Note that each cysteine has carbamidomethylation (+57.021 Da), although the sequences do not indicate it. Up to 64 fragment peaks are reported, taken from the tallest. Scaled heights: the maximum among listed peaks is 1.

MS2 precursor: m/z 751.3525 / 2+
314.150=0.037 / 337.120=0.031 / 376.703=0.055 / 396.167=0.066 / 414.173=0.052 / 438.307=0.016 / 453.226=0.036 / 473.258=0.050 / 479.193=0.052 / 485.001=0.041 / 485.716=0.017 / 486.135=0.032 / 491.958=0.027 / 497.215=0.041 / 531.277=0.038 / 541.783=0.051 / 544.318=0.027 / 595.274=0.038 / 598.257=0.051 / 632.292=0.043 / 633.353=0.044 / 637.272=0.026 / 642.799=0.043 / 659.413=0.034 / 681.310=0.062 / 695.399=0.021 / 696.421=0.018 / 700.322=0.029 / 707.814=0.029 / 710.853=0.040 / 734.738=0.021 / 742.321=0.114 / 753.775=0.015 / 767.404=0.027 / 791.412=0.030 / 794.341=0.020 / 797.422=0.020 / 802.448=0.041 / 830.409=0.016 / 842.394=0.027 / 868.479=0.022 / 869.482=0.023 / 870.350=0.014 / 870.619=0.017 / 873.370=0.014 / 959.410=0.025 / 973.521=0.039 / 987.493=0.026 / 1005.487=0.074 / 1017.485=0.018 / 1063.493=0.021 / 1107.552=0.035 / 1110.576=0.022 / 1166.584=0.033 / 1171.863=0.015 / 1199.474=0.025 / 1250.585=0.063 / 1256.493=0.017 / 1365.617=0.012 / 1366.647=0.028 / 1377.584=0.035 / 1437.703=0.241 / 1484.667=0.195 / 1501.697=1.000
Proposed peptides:
- HNSGTPAEIDSM[+15.9949]VK: 90%
Formula: C61H100N18O24S
Bonds covered: 5 of 13
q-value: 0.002
Protein: Glycine cleavage system P protein (CHLRE_12g534800v5, A8IVM9)
Residues: 84-97
Species: Chlamydomonas reinhardtii
What each peak is: 396.167 (b_4), 479.193 (b_5-H2O), 497.215 (b_5), 531.277 (y_5-CH4SO), 595.274 (y_5), 794.341 (b_8), 987.493 (y_9-H2O), 1005.487 (y_9), 1250.585 (y_12), 1501.697 (parent)

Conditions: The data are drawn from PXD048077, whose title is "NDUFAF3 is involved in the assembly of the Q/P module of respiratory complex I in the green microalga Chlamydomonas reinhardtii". Taxon: Chlamydomonas reinhardtii. The sample: material: purified mitochondria; extract: immunoprecipitation eluate. Protease used: trypsin. Analysis was carried out on Q Exactive.